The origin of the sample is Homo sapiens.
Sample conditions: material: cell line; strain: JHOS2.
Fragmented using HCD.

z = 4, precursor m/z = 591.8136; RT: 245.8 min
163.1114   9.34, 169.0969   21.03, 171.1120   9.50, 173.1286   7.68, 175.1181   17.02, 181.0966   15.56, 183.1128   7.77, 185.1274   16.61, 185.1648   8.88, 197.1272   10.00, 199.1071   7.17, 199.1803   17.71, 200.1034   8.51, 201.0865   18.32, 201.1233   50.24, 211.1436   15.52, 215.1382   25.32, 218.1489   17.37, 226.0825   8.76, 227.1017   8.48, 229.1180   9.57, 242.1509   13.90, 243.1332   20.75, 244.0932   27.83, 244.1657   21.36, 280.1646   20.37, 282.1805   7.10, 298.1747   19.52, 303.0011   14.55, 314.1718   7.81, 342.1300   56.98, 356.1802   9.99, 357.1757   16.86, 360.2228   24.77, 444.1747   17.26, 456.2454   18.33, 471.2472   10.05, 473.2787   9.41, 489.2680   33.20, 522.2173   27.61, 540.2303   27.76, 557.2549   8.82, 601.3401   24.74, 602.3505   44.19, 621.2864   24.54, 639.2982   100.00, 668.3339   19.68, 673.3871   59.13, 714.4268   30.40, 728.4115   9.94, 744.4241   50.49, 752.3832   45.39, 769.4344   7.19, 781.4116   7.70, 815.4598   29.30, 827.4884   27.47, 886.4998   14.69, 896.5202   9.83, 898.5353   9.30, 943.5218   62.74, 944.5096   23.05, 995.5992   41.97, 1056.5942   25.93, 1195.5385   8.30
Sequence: PEDPTVIAENELLGAAAAIEAAAK
Probability correct: 99%
Precursor error: +1.4 ppm
Organism: Homo sapiens
Neutral mass: 2363.225 Da
Peak identities: 218.1489 (y2) | 360.2228 (y4) | 489.2680 (y5) | 602.3505 (y6) | 673.3871 (y7) | 744.4241 (y8) | 815.4598 (y9) | 886.4998 (y10) | 943.5218 (y11) | 1056.5942 (y12) | 227.1017 (b2) | 342.1300 (b3) | 540.2303 (b5) | 639.2982 (b6) | 752.3832 (b7) | 1195.5385 (b11) | 201.1233 (y2-NH3) | 522.2173 (b5-H2O) | 621.2864 (b6-H2O) | 199.1071 (a2) | 171.1120 (LG internal) | 185.1274 (IA internal) | 200.1034 (GAA internal) | 201.0865 (AE internal) | 215.1382 (EL-CO internal) | 226.0825 (EN-H2O internal) | 242.1509 (LGA internal) | 243.1332 (EL internal) | 244.0932 (EN internal) | 280.1646 (PTV-H2O internal) | 298.1747 (PTV internal) | 314.1718 (IAE internal) | 357.1757 (NEL internal) | 444.1747 (AENE internal)